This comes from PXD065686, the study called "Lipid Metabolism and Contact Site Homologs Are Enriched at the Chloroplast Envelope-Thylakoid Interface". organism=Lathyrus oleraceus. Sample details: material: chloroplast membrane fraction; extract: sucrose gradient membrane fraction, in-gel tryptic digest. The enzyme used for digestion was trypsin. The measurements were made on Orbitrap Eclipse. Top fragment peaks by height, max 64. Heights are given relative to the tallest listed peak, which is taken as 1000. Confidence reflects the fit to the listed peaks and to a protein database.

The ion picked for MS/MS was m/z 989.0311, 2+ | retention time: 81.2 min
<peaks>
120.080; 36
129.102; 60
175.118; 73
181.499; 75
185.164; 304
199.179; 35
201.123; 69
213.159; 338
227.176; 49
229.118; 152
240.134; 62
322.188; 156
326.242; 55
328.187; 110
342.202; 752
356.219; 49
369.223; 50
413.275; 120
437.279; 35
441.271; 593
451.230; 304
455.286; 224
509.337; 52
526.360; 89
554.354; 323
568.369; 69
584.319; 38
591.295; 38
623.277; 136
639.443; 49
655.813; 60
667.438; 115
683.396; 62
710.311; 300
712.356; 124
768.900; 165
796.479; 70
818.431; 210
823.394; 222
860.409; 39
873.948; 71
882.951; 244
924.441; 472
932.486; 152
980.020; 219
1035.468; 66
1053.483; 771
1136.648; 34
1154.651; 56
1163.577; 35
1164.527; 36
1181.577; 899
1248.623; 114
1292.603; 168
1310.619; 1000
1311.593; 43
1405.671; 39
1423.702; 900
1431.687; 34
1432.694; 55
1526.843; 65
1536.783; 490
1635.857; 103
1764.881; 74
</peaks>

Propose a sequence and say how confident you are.
IVEVLLEKETLSGDEFR (almost certain, 99%)

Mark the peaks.
y1 at 175.118, y2 at 322.188, y3 at 451.230, y5 at 623.277, y6 at 710.311, y7 at 823.394, y8 at 924.441, y9 at 1053.483, y10 at 1181.577, y10²⁺ at 591.295, y11 at 1310.619, y11²⁺ at 655.813, y12 at 1423.702, y12²⁺ at 712.356, y13 at 1536.783, y13²⁺ at 768.900, y14 at 1635.857, y14²⁺ at 818.431, y15²⁺ at 882.951, y16²⁺ at 932.486, b2 at 213.159, b3 at 342.202, b4 at 441.271, b5 at 554.354, b6 at 667.438, b7 at 796.479, y9-H2O at 1035.468, y10-H2O at 1163.577, y11-H2O at 1292.603, y15-H2O²⁺ at 873.948, b10-H2O at 1136.648, a2 at 185.164, a4 at 413.275, a5 at 526.360, a6 at 639.443, p-H2O²⁺ at 980.020, int(LL-CO) at 199.179, int(LS) at 201.123, int(LL) at 227.176, int(VE) at 229.118, int(VLL) at 326.242, int(VEV) at 328.187, int(LLE) at 356.219, int(EVLL) at 455.286, Imm-F at 120.080

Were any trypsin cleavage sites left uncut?
Yes: after K8 (1 in all).

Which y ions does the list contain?
y1, y2, y3, y5, y6, y7, y8, y9, y10, y11, y12, y13, y14, y15 and y16.

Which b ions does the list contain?
b2, b3, b4, b5, b6 and b7.